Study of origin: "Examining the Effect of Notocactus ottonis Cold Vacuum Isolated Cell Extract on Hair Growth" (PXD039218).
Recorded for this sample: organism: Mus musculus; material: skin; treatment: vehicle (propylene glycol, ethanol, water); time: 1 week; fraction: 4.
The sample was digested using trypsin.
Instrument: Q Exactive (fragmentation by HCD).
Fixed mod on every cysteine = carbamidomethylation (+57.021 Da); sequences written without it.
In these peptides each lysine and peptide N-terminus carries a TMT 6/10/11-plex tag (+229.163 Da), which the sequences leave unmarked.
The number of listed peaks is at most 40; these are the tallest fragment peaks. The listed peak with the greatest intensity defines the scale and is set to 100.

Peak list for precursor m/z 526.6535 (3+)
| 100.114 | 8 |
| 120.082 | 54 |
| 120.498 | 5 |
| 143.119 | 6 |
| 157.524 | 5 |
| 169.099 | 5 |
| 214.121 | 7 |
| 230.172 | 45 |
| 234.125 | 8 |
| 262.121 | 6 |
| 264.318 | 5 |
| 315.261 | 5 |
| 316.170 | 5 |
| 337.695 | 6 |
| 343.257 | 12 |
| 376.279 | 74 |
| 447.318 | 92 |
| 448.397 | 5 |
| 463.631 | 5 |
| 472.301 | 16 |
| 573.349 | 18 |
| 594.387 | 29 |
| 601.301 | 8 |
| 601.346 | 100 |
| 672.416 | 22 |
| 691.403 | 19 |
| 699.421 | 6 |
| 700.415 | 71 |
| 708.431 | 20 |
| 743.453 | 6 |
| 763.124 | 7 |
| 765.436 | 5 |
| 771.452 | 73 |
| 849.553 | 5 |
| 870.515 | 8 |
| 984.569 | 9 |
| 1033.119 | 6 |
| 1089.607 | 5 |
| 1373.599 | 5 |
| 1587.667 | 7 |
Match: LEQGVDLFAK (near certain)
Modified residues: only the fixed ones | Formula: C67[13C]8H122N14[15N]2O20 | Theoretical neutral mass: 1576.9230 Da | Precursor mass error: +9.9 ppm | Explained intensity: 42% | Bond coverage: 5 of 9 | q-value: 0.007 | Observed mass: 1576.939 Da | Order taken from the database: Q3-L7
Labelled peaks:
ion	m/z
Imm-F	120.082
intact tag	230.172
a1	315.261
b1	343.257
y1	376.279
y2	447.318
b2	472.301
y3	594.387
b7	984.569